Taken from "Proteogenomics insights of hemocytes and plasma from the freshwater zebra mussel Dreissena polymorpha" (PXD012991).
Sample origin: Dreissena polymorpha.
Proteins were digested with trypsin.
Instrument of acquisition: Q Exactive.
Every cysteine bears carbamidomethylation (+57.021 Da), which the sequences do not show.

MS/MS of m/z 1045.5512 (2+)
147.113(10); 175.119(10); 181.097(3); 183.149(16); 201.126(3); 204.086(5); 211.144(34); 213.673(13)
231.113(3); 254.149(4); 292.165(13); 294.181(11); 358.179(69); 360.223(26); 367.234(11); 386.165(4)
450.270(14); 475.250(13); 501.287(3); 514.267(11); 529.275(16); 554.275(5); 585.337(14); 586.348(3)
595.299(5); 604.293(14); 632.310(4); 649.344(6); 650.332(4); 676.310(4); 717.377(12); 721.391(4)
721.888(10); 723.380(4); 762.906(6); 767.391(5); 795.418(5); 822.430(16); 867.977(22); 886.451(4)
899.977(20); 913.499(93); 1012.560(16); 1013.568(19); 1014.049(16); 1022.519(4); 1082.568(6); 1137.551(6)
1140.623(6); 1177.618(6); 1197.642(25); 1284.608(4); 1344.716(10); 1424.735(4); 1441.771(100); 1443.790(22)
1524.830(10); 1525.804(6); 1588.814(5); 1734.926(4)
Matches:
#1 YKPLM[Oxidation]PFGQVPVIEDGGVK (99%)
Molecular formula: C97H152N22O27S; Error: -1.9 ppm; Backbone bonds with an ion: 13 of 18; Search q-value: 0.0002; Neutral mass: 2089.088 Da
Assigned peaks:
ion	m/z
y1	147.113
y4	360.223
y5	475.250
y6	604.293
y7	717.377
y9	913.499
y10	1012.560
y11	1140.623
y12	1197.642
y13	1344.716
y14	1441.771
y14^2	721.391
y15	1588.814
y17^2	899.977
b2	292.165
b5	649.344
b10	1177.618
y14-NH3	1424.735
y17-CH4SO^2	867.977
b5-CH4SO	585.337
b5-NH3	632.310
int. PL-CO	183.149
int. PL	211.144
int. PLM[Oxidation]	358.179
int. PFGQV	529.275
y10 M+1	1013.568